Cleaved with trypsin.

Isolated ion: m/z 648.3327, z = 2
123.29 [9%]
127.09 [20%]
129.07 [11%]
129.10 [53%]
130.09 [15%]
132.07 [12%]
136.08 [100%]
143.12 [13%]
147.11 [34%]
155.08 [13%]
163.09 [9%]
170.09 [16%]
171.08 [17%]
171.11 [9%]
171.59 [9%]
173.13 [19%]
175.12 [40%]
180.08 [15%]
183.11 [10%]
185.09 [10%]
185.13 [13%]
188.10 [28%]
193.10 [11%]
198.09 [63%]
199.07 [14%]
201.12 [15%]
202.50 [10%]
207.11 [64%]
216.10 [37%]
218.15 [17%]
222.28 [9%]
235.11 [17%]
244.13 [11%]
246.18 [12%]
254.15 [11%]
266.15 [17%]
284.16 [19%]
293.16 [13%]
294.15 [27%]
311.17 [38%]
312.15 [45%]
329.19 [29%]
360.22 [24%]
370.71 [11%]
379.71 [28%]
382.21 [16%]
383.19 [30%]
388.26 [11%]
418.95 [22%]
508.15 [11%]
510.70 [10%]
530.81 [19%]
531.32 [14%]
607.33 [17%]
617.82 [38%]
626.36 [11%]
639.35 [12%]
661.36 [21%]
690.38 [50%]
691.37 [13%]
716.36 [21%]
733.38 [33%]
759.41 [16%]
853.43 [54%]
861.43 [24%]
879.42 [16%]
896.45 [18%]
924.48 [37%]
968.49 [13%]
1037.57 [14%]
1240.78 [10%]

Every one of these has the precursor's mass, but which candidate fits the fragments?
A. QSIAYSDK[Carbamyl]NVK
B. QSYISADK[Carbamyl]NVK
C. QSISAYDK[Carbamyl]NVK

(A)
Matched fragment ions of the b and y series: 8 for A, 5 for B and 6 for C.

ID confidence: 90%
Peak assignments: 129.10 = y(1)-H2O | 130.09 = y(1)-NH3 | 136.08 = imm Y | 147.11 = y(1) | 188.10 = a(2) | 198.09 = b(2)-H2O | 199.07 = b(2)-NH3 | 216.10 = b(2) | 246.18 = y(2) | 311.17 = b(3)-H2O | 312.15 = b(3)-NH3 | 329.19 = b(3) | 360.22 = y(3) | 382.21 = b(4)-H2O | 383.19 = b(4)-NH3 | 531.32 = y(4) | 716.36 = y(6)-NH3 | 733.38 = y(6) | 879.42 = y(7)-NH3 | 896.45 = y(7)